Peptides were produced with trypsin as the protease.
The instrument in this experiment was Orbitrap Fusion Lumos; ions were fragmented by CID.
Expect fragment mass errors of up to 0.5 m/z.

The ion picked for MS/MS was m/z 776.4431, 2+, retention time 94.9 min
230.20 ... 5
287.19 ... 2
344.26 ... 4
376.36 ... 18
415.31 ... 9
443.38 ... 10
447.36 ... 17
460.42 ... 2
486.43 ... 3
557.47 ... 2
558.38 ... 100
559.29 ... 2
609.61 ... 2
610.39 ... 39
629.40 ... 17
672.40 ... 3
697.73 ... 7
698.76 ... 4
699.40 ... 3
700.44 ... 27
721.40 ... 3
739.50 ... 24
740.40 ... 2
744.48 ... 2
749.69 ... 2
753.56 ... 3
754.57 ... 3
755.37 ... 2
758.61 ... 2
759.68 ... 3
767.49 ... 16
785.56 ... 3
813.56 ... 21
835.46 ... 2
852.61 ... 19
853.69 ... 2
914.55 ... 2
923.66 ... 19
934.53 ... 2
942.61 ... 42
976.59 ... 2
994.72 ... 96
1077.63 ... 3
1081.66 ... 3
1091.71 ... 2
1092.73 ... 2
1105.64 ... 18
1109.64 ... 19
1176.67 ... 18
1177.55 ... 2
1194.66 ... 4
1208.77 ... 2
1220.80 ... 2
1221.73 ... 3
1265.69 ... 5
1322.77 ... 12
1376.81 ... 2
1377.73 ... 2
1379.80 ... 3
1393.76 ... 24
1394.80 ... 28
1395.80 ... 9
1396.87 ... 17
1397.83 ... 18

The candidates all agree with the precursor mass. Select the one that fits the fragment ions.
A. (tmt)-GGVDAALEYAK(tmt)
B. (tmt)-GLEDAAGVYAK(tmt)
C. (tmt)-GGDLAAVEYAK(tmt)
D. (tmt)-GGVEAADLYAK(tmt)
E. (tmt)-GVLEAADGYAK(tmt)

(A)

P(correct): 0.99
Peaks accounted for: 376.36 is y1, 447.36 is y2, 610.39 is y3, 739.50 is y4, 852.61 is y5, 923.66 is y6, 994.72 is y7, 1109.64 is y8, 1265.69 is y10, 344.26 is b2, 443.38 is b3, 558.38 is b4, 629.40 is b5, 700.44 is b6, 813.56 is b7, 942.61 is b8, 1105.64 is b9, 1176.67 is b10, 721.40 is y4-H2O, 976.59 is y7-H2O, 1091.71 is y8-H2O, 415.31 is a3, 672.40 is a6, 785.56 is a7, 1077.63 is a9, 767.49 is precursor-H2O++, 559.29 is b4 iso1, 740.40 is y4 iso1, 853.69 is y5 iso1, 1177.55 is b10 iso1